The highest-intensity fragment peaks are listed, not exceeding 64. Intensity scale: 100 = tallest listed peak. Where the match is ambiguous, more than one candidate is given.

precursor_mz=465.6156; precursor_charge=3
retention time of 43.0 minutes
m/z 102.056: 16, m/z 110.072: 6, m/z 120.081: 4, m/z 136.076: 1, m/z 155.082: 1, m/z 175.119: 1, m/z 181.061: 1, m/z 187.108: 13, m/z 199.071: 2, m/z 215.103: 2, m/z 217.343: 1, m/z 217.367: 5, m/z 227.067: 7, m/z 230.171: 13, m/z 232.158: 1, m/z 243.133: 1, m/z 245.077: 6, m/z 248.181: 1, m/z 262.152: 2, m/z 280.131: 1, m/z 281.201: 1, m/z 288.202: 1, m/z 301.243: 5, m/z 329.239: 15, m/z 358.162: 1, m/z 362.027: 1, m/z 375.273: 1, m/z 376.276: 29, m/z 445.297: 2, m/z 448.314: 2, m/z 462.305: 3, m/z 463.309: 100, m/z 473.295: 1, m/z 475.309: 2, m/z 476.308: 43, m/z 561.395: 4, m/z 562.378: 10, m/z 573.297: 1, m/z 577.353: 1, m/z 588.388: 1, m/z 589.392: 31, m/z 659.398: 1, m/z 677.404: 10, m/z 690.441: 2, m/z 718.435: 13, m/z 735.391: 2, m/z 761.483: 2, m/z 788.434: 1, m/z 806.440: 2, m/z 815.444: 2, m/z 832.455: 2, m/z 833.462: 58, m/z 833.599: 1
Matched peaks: y1 376.276; y2 463.309; y2^2+ 232.158; y3 562.378; y4 677.404; y5 806.440; b1 329.239; b2 476.308; b3 589.392; b4 718.435; b5 833.462; y2-18 445.297; y4-18 659.398; y5-18 788.434; b5-18 815.444; a1 301.243; a2 448.314; a3 561.395; a4 690.441; internal VS 187.108; internal DV 215.103; internal ED-18 227.067; internal IE 243.133; internal ED 245.077; internal IED 358.162; immonium E 102.056; immonium F 120.081; cleaved tag 230.171
Peptide candidates:
- [TMT6plex]-VFIEDVSK[TMT6plex] [99%]
PTMs: a TMT 6/10/11-plex tag on the N-terminus and a TMT 6/10/11-plex tag on K8 | Error: +1.9 ppm | Intensity explained: 90% | Bond coverage: 7 of 7 | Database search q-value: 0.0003 | Protein: Argininosuccinate synthase (Ass1, P09034) | Residues: 59-66 | Order taken from the database: none

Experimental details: This sample is of Rattus norvegicus origin. Experimental condition: material: adenohypophysis; multiplexed conditions: negative control and GnRH (gonadorelin) treated. Digestion of the proteins employed trypsin. Setup: Q Exactive HF, HCD.